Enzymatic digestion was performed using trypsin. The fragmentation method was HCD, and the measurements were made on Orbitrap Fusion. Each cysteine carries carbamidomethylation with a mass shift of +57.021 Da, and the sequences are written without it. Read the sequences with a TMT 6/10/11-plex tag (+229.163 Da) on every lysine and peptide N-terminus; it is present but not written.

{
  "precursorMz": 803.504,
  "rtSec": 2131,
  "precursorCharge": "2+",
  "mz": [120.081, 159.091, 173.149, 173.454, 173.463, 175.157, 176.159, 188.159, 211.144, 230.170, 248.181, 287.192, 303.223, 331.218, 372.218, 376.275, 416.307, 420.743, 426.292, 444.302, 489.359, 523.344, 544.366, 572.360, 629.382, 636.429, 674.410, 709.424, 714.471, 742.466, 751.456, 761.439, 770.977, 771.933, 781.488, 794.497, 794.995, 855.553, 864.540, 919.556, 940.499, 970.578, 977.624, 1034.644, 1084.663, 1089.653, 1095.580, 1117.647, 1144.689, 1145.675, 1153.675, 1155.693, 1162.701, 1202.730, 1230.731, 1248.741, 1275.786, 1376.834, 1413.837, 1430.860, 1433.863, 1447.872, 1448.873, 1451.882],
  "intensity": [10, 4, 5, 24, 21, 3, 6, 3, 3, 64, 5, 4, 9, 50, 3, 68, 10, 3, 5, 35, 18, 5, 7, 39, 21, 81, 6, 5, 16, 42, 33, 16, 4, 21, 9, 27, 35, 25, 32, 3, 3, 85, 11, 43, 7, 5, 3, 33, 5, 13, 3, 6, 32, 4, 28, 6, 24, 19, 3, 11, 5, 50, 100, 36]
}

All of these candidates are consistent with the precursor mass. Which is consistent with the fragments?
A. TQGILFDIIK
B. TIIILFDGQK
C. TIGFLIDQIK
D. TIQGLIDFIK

D fits best.

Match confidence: 99%
Matched peaks:
  970.578 b7
  636.429 y3
  376.275 y1
  230.170 whole tag
  331.218 b1
  1034.644 y7
  742.466 b5
  572.360 b3
  444.302 b2
  794.995 precursor-NH3(2+)
  751.456 y4
  1117.647 b8
  1162.701 y8
  864.540 y5
  1230.731 b9
  794.497 precursor-H2O(2+)
  855.553 b6
  1275.786 y9
  629.382 b4
  489.359 y2
  714.471 a5
  1145.675 y8-NH3
  977.624 y6
  416.307 a2
  120.081 imm(F)
  303.223 a1
  544.366 a3
  1144.689 y8-H2O
  1089.653 a8
  426.292 b2-H2O
  1202.730 a9